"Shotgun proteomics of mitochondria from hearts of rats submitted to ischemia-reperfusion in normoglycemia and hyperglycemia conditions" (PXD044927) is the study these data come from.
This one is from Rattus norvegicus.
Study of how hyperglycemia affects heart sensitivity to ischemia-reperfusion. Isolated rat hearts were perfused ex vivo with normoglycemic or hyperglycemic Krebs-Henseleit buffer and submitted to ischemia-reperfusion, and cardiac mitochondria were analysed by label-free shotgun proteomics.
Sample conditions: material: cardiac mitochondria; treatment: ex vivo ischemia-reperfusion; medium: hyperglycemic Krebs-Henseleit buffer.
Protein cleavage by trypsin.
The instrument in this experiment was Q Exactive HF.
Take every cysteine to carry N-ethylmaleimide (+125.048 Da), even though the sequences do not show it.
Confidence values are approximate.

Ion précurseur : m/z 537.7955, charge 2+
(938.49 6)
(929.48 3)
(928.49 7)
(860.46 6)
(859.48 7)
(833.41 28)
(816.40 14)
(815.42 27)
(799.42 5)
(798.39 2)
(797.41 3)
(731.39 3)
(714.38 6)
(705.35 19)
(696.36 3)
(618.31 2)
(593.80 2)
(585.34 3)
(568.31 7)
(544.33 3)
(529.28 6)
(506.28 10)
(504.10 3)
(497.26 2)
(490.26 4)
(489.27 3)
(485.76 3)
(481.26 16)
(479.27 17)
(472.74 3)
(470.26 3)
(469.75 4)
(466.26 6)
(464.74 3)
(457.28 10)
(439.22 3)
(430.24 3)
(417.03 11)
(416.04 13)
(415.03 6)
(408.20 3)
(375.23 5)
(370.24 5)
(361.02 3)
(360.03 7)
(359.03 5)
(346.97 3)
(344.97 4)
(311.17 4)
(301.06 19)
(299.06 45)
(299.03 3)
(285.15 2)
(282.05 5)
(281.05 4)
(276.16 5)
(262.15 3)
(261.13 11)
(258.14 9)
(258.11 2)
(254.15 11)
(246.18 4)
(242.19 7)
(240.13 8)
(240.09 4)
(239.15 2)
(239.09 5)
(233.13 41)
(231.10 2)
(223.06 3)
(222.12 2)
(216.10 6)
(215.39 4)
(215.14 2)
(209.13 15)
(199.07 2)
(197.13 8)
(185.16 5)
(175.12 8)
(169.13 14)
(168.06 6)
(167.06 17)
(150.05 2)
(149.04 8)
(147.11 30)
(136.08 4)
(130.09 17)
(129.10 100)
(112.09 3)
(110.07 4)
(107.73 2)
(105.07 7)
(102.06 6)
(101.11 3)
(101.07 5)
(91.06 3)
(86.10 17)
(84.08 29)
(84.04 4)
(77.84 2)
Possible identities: {"IKQSQDLSR": "90%"}
Elemental formula: C44H79N15O16
Calculated mass: 1073.5829 Da
Precursor mass error: -6.0 ppm
Explained intensity: 22%
Bonds covered: 8 of 8
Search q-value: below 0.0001
Observed mass: 1073.576 Da
Order not fixed by the main ion series: none
Identified fragments: 175.12 y1 +R, 262.15 y2 +S, 375.23 y3 +L, 490.26 y4 +D, 618.31 y5 +Q, 705.35 y6 +S, 833.41 y7 +Q, 481.26 y8^2 +K, 242.19 b2 +IK, 370.24 b3 +Q, 457.28 b4 +S, 585.34 b5 +Q, 408.20 y7-H2O^2, 472.74 y8-NH3^2, 568.31 b5-NH3, 529.28 parent-NH3^2, 84.04 imm. Q-NH3, 84.08 imm. K-NH3, 86.10 imm. L/I, 101.07 imm. Q, 101.11 imm. K, 112.09 imm. R-NH3